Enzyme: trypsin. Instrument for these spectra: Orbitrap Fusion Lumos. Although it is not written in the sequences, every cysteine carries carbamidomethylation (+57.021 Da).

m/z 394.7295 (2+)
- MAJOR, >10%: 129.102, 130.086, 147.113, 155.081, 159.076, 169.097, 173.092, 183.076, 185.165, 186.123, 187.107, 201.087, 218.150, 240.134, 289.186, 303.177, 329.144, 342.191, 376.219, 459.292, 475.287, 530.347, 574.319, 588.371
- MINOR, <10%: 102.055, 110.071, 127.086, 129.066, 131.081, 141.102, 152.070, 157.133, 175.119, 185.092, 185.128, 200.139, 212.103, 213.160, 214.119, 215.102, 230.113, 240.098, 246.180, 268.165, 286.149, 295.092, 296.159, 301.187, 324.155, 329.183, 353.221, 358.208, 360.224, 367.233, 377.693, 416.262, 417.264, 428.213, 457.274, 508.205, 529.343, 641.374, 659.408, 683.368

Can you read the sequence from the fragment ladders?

A neutral mass of 787.444 Da follows from the precursor at m/z 394.7295 with charge 2+.

Reading the y ions from the C-terminus, with water plus a proton (19.018) as the start:
y1 147.113: +128.095 = K
y2 218.150: +71.037 = A
y3 289.186: +71.036 = A
y4 376.219: +87.033 = S
y5 475.287: +99.068 = V
y6 588.371: +113.084 = L/I
y7 659.408: +71.037 = A
Between the last y ion and the whole peptide (MH+): 129.04 = E

Sequence matched: EALVSAAK (theoretical mass 787.444 Da). These steps cannot tell L from I.

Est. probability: 0.99
Ions assigned:
ion	m/z
y1	147.113
y2	218.150
y3	289.186
y4	376.219
y5	475.287
y6	588.371
y7	659.408
b2	201.087
y1-H2O	129.102
y1-NH3	130.086
y2-H2O	200.139
y4-H2O	358.208
y5-H2O	457.274
b2-H2O	183.076
b3-H2O	296.159
a1	102.055
a2	173.092
internal SA-CO	131.081
internal AL-CO	157.133
internal SA	159.076
internal VS-H2O	169.097
internal AL	185.128
internal LV-CO	185.165
internal VS	187.107
internal SAA-H2O	212.103
internal LV	213.160
internal SAA	230.113
internal VSAA	329.183